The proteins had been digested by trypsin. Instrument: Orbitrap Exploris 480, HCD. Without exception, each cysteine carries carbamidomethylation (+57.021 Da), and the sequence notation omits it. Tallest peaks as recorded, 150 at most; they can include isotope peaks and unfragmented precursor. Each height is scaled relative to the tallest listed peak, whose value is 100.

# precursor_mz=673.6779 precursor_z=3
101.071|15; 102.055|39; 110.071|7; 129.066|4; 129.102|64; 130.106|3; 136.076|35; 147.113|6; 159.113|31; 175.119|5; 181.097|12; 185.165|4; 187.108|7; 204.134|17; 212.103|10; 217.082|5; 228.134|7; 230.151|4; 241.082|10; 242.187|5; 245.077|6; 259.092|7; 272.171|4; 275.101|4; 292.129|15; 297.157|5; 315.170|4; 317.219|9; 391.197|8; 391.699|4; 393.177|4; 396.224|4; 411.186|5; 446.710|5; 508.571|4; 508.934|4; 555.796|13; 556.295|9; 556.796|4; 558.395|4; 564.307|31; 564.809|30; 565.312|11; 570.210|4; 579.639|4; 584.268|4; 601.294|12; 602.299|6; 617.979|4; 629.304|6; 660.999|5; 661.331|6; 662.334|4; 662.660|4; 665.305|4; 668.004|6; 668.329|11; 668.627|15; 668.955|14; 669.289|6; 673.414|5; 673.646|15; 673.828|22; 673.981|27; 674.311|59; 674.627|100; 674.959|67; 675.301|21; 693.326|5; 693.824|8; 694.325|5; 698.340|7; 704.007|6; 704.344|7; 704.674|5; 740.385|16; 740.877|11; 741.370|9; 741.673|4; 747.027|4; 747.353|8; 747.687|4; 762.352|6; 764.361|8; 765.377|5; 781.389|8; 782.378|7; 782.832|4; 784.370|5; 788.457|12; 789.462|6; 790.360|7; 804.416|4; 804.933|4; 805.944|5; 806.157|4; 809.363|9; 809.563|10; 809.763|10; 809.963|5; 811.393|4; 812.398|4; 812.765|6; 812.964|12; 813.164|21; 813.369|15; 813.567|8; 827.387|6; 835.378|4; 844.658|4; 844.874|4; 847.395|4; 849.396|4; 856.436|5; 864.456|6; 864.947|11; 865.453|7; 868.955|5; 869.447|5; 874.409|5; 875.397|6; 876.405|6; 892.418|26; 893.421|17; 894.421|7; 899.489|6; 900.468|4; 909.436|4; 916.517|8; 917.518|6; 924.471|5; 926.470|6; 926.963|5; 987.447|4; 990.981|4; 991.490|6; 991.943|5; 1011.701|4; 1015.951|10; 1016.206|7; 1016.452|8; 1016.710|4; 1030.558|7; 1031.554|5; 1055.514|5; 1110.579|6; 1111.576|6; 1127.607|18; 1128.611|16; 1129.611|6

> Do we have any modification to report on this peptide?
No, none to report.

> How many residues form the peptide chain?
It has 18 residues.

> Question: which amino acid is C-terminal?
Lysine, symbol K.

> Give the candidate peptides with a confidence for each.
YQTKGDAQPNQDDLKIGK, near certain

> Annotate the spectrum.
mz,ion
101.071,Q immonium
129.102,y1-H2O+
130.106,y1-H2O+ isotope
136.076,Y immonium
147.113,y1+
159.113,y3++
187.108,y2-NH3+
204.134,y2+
275.101,b2-NH3+
292.129,b2+
297.157,internal AQP
317.219,y3+
393.177,b3+
446.710,b8++
555.796,y10-NH3++
556.295,y10-NH3++ isotope
556.796,y10-NH3++ 2nd isotope
558.395,y5+
564.307,y10++
564.809,y10++ isotope
565.312,y10++ 2nd isotope
668.004,p-NH3+++
693.326,b6+
740.877,y14-H2O++
764.361,b7+
788.457,y7+
789.462,y7+ isotope
804.933,y15-H2O++
864.456,y16++
874.409,b8-H2O+
875.397,b8-NH3+
876.405,b8-NH3+ isotope
892.418,b8+
893.421,b8+ isotope
894.421,b8+ 2nd isotope
899.489,y8-NH3+
916.517,y8+
917.518,y8+ isotope
1030.558,y9+
1031.554,y9+ isotope
1110.579,y10-NH3+
1111.576,y10-NH3+ isotope
1127.607,y10+
1128.611,y10+ isotope
1129.611,y10+ 2nd isotope

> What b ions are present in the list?
b2, b3, b6, b7 and b8.

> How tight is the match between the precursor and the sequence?
We calculate m/z 673.6762, so the error is +2.5 ppm.

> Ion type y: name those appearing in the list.
y1, y2, y3, y5, y7, y8, y9, y10 and y16.

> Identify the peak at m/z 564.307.
At m/z 564.307: y10++, corresponding to the last 10 residues (PNQDDLKIGK), charge 2+.